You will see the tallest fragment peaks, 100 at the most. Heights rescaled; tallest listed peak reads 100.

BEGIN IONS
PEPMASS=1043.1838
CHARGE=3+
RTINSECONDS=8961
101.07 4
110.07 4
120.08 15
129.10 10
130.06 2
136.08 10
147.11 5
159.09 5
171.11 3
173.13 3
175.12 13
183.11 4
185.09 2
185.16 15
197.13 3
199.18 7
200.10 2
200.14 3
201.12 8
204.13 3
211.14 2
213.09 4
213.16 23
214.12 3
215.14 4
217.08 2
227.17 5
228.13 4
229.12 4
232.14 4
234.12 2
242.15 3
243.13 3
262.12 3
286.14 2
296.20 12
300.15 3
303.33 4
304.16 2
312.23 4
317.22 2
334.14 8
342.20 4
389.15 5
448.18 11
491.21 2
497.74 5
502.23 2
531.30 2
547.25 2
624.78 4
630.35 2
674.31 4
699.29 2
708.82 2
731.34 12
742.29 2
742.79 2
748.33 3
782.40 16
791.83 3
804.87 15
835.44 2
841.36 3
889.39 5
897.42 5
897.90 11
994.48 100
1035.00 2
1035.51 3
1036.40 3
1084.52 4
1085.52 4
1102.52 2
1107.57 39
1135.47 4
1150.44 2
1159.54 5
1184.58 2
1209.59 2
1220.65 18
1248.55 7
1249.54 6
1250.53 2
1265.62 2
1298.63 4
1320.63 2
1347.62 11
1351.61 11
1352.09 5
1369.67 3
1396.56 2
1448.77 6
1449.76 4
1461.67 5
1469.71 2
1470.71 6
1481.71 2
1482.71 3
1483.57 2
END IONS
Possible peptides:
* IVVSDAYHSEMVNFSDLIIPDTTYLER - 90%
Molecular formula: C140H215N33O46S | Calculated mass: 3126.5220 Da | Explained intensity: 57% | Bonds covered: 11 of 26 | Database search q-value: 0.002 | Observed mass: 3126.530 Da | Termini: one end was not made by the enzyme | Order not fixed by the main ion series: I1-V2, S4-S15, T22-L25
Peak labels: imm. H 110.07, imm. F 120.08, imm. Y 136.08, y1 175.12, internal PD-28 185.09, a2 185.16, internal LI-28 199.18, internal DL-28 201.12, internal IP 211.14, internal PD 213.09, b2 213.16, internal VN 214.12, internal LE-28 215.14, internal SE 217.08, internal LI 227.17, internal DL 229.12, internal NF-28 234.12, internal LE 243.13, internal NF 262.12, y2 304.16, b3 312.23, internal DLI 342.20, y8(2+) 497.74, y6 782.40, b16-17(2+) 889.39, y7 897.42, b16(2+) 897.90, y8 994.48, y9 1107.57, y10 1220.65, b23-18(2+) 1265.62, b24-17(2+) 1347.62, y12 1448.77

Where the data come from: Experimental condition: organism: microbial mat metagenome (Epsilon- and Gammaproteobacteria); material: filamentous microbial biofilm; setting: shallow-water marine gas vent, about 3 m depth; extract: total protein, Laemmli buffer and urea, in-gel trypsin digest; method: label-free nanoLC-MS/MS, C18, Q Exactive HF, data-dependent acquisition. Peptides were generated by digestion with trypsin.